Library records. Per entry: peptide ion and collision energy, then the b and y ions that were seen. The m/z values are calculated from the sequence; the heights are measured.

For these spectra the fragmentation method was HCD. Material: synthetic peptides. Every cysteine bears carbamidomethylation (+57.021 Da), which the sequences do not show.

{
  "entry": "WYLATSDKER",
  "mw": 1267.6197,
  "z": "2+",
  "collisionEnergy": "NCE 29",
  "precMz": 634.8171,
  "ions": [[175.119, 11, "y1"], [304.162, 2, "y2"], [350.150, 43, "b2"], [368.185, 3, "y6++"], [403.704, 5, "y7++"], [432.257, 14, "y3"], [460.246, 20, "y8++"], [463.234, 11, "b3"], [534.271, 2, "b4"], [541.777, 14, "y9++"], [547.283, 5, "y4"], [634.315, 25, "y5"], [635.319, 32, "b5"], [735.363, 34, "y6"], [806.400, 63, "y7"], [919.484, 100, "y8"], [1082.548, 23, "y9"], [1094.515, 4, "b9"]]
}

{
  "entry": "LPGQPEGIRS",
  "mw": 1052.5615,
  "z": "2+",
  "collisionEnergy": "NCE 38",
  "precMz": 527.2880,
  "ions": [[106.050, 4, "y1"], [211.144, 8, "b2"], [262.151, 3, "y2"], [268.166, 5, "b3"], [329.680, 7, "y6++"], [396.224, 8, "b4"], [432.257, 12, "y4"], [470.746, 28, "y9++"], [561.299, 6, "y5"], [658.352, 100, "y6"], [786.410, 7, "y7"], [843.432, 43, "y8"], [940.485, 14, "y9"]]
}

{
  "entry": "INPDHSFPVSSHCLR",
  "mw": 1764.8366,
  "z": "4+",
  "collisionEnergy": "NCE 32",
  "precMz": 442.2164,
  "ions": [[175.119, 13, "y1"], [228.134, 20, "b2"], [288.203, 9, "y2"], [293.150, 30, "y4++"], [319.164, 7, "y8+++"], [332.656, 2, "b6++"], [336.666, 14, "y5++"], [380.182, 26, "y6++"], [429.716, 9, "y7++"], [442.884, 15, "y11+++"], [448.234, 39, "y3"], [478.243, 55, "y8++"], [481.226, 6, "y12+++"], [513.577, 17, "y13+++"], [551.591, 3, "y14+++"], [551.777, 10, "y9++"], [585.293, 27, "y4"], [595.293, 7, "y10++"], [663.822, 12, "y11++"], [672.325, 32, "y5"], [721.336, 3, "y12++"], [759.357, 100, "y6"], [858.425, 18, "y7"], [955.478, 25, "y8"], [1102.546, 5, "y9"], [1189.578, 3, "y10"]]
}

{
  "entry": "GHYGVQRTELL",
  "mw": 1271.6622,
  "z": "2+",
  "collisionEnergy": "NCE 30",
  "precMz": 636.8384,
  "ions": [[132.102, 2, "y1"], [195.088, 100, "b2"], [245.186, 4, "y2"], [358.151, 35, "b3"], [399.704, 2, "b7++"], [415.172, 5, "b4"], [450.228, 2, "b8++"], [514.241, 6, "b5"], [514.749, 26, "b9++"], [571.291, 29, "b10++"], [608.328, 12, "y10++"], [631.377, 5, "y5"], [642.299, 2, "b6"], [759.436, 13, "y6"], [798.401, 2, "b7"], [858.504, 6, "y7"], [915.526, 56, "y8"], [1028.491, 8, "b9"], [1078.589, 81, "y9"], [1141.575, 2, "b10"]]
}

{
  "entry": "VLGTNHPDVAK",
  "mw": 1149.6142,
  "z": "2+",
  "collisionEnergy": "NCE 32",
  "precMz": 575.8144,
  "ions": [[147.113, 48, "y1"], [213.160, 25, "b2"], [218.150, 29, "y2"], [317.218, 14, "y3"], [441.227, 10, "y8++"], [469.738, 53, "y9++"], [526.280, 49, "y10++"], [529.298, 56, "y5"], [622.331, 16, "b6"], [666.357, 13, "y6"], [780.400, 14, "y7"], [834.410, 16, "b8"], [881.448, 7, "y8"], [933.479, 7, "b9"], [938.469, 100, "y9"], [1051.553, 16, "y10"]]
}

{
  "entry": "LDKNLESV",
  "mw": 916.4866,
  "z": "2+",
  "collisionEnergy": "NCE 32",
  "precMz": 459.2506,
  "ions": [[118.086, 59, "y1"], [205.118, 100, "y2"], [229.118, 13, "b2"], [334.161, 1, "y3"], [357.213, 4, "b3"], [400.711, 2, "b7++"], [471.256, 33, "b4"], [584.340, 18, "b5"], [689.383, 20, "y6"], [713.383, 18, "b6"], [800.415, 9, "b7"], [804.410, 32, "y7"]]
}

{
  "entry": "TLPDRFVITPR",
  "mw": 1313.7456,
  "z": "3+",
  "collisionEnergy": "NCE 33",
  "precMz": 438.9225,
  "ions": [[175.119, 4, "y1"], [215.139, 5, "b2"], [272.172, 4, "y2"], [373.219, 4, "y3"], [444.774, 17, "y7++"], [486.303, 5, "y4"], [502.288, 7, "y8++"], [550.814, 100, "y9++"], [585.372, 3, "y5"], [607.356, 1, "y10++"], [732.440, 5, "y6"], [829.457, 3, "b7"]]
}

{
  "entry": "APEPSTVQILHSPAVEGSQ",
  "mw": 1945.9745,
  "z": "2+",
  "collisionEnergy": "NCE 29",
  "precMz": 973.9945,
  "ions": [[147.076, 71, "y1"], [169.097, 93, "b2"], [234.108, 50, "y2"], [291.130, 31, "y3"], [298.140, 90, "b3"], [395.193, 5, "b4"], [420.173, 59, "y4"], [482.225, 13, "b5"], [519.241, 28, "y5"], [583.272, 8, "b6"], [587.317, 7, "b11++"], [630.833, 21, "b12++"], [679.359, 14, "b13++"], [682.341, 20, "b7"], [687.331, 100, "y7"], [714.878, 44, "b14++"], [764.412, 35, "b15++"], [774.363, 50, "y8"], [810.399, 20, "b8"], [825.428, 83, "y16++"], [828.933, 45, "b16++"], [857.444, 24, "b17++"], [889.950, 6, "y17++"], [900.960, 29, "b18++"], [911.422, 59, "y9"], [923.483, 28, "b9"], [938.476, 24, "y18++"], [1024.506, 40, "y10"], [1036.567, 28, "b10"], [1137.590, 30, "y11"], [1173.626, 53, "b11"], [1260.658, 83, "b12"], [1265.648, 45, "y12"], [1357.711, 6, "b13"], [1364.717, 25, "y13"], [1428.748, 26, "b14"], [1465.765, 16, "y14"], [1527.817, 40, "b15"], [1552.797, 18, "y15"], [1649.849, 77, "y16"], [1656.859, 11, "b16"], [1713.881, 5, "b17"], [1778.892, 18, "y17"], [1800.913, 8, "b18"]]
}

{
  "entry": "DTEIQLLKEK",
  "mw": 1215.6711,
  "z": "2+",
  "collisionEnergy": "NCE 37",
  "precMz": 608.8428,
  "ions": [[147.113, 32, "y1"], [217.082, 72, "b2"], [276.155, 60, "y2"], [346.124, 96, "b3"], [404.250, 100, "y3"], [436.284, 9, "y7++"], [459.209, 26, "b4"], [500.806, 4, "y8++"], [517.334, 66, "y4"], [551.329, 6, "y9++"], [587.267, 13, "b5"], [630.419, 77, "y5"], [700.351, 13, "b6"], [758.477, 58, "y6"], [871.561, 51, "y7"], [1000.604, 23, "y8"], [1070.573, 4, "b9"]]
}

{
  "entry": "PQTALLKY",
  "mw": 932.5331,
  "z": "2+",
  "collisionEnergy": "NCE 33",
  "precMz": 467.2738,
  "ions": [[182.081, 36, "y1"], [226.119, 100, "b2"], [310.176, 89, "y2"], [327.166, 53, "b3"], [376.737, 2, "b7++"], [398.203, 79, "b4"], [423.260, 19, "y3"], [511.287, 78, "b5"], [536.344, 7, "y4"], [624.372, 18, "b6"], [708.429, 35, "y6"], [836.488, 17, "y7"]]
}

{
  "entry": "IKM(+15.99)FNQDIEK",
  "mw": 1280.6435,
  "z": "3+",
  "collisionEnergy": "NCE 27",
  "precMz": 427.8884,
  "ions": [[147.113, 30, "y1"], [242.186, 7, "b2"], [276.155, 30, "y2"], [316.666, 4, "y5++"], [325.670, 11, "b5++"], [389.239, 35, "y3"], [389.699, 4, "b6++"], [447.213, 9, "b7++"], [504.266, 54, "y4"], [520.740, 3, "y8++"], [536.290, 11, "b4"], [584.787, 100, "y9++"], [632.325, 25, "y5"], [650.333, 7, "b5"], [893.419, 17, "b7"], [1040.472, 7, "y8"]]
}

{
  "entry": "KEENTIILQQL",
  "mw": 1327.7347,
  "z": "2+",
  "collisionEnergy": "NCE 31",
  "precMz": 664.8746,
  "ions": [[132.102, 9, "y1"], [258.145, 3, "b2"], [260.160, 40, "y2"], [358.185, 10, "b6++"], [387.187, 5, "b3"], [388.219, 8, "y3"], [414.727, 11, "b7++"], [471.269, 3, "b8++"], [501.230, 5, "b4"], [501.303, 6, "y4"], [599.327, 4, "b10++"], [602.278, 17, "b5"], [614.387, 3, "y5"], [715.362, 66, "b6"], [828.446, 100, "b7"], [941.530, 50, "b8"], [1069.589, 25, "b9"]]
}